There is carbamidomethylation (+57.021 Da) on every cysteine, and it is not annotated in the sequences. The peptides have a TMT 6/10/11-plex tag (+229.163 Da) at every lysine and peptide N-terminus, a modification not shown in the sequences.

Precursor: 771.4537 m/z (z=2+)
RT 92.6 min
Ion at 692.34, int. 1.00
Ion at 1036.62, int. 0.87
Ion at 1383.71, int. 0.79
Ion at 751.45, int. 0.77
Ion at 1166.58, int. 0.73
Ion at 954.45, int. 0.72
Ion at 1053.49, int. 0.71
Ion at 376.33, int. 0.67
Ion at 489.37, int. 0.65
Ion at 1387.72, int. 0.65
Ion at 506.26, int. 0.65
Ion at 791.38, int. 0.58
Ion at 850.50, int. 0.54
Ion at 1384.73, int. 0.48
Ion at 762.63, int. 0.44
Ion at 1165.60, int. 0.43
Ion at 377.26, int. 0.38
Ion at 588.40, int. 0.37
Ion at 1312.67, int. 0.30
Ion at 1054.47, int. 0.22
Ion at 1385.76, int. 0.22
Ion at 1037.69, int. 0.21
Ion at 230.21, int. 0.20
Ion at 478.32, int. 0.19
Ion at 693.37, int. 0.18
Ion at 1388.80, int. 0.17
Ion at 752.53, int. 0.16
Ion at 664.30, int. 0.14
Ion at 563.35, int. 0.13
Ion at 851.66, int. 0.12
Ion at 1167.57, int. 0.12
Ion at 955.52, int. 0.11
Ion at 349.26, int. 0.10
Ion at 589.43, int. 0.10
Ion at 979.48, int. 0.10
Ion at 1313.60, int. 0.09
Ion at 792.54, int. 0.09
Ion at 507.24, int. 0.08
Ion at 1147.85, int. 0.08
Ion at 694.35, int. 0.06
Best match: FEGEVYVLK
Estimated probability: 99%
PTMs: only the fixed ones | Molecular formula: C68[13C]8H118N12[15N]2O19 | Precursor error: +1.4 ppm | Intensity explained: 77% | Bond coverage: 8 of 8 | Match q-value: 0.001 | Residues whose order the peaks leave open: none
What each peak is: {"489.37": "y2", "588.40": "y3", "751.45": "y4", "850.50": "y5", "979.48": "y6", "1036.62": "y7", "1165.60": "y8", "506.26": "b2", "563.35": "b3", "692.34": "b4", "791.38": "b5", "954.45": "b6", "1053.49": "b7", "1166.58": "b8", "1147.85": "y8-H2O", "349.26": "a1", "478.32": "a2", "664.30": "a4", "376.33": "y1 or y4 2+", "762.63": "precursor-H2O 2+", "507.24": "b2 M+1", "589.43": "y3 M+1", "693.37": "b4 M+1", "752.53": "y4 M+1", "792.54": "b5 M+1", "851.66": "y5 M+1", "955.52": "b6 M+1", "1037.69": "y7 M+1", "1054.47": "b7 M+1", "1167.57": "b8 M+1"}

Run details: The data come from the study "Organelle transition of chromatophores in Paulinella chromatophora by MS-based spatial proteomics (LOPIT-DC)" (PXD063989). Material from Paulinella chromatophora was analysed. Proteolysis was carried out with trypsin. The measurements used Orbitrap Fusion Lumos as the mass spectrometer and CID for fragmentation. The fragment scans are low resolution (about ±0.5 m/z).